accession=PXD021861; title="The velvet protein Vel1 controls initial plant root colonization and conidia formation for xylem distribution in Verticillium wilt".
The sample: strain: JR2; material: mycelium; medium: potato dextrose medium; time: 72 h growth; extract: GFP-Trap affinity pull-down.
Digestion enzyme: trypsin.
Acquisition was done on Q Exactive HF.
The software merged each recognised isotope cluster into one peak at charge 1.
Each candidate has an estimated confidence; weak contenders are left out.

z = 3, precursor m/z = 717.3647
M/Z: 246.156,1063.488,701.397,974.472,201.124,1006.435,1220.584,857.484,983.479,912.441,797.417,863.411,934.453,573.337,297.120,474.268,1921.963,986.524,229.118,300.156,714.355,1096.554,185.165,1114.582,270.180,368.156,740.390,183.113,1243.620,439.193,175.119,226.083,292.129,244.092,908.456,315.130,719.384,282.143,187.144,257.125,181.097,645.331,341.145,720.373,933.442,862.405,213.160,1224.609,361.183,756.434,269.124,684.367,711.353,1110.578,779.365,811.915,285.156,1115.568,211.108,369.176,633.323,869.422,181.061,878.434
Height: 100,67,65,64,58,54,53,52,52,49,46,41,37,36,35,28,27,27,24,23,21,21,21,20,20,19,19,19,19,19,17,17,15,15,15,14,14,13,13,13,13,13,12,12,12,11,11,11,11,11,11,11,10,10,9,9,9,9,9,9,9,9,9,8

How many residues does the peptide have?
Number of residues: 20.

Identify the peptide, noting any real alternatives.
EVALDHNKEGAEGVQVLDAR - 99%

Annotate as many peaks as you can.
mz,ion
246.156,y2
701.397,y6
201.124,a2
857.484,y8
573.337,y5
474.268,y4
1921.963,y18
986.524,y9
229.118,b2
300.156,b3
1114.582,y11
1243.620,y12
175.119,y1
315.130,int GAEG
282.143,b3-H2O
181.097,y3²⁺
361.183,y3
684.367,y6-NH3
711.353,precursor-H2O³⁺
779.365,b7
811.915,y15²⁺
285.156,int GVQ
211.108,b2-H2O
869.422,y16²⁺

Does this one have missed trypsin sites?
The sequence shows 1: after K8.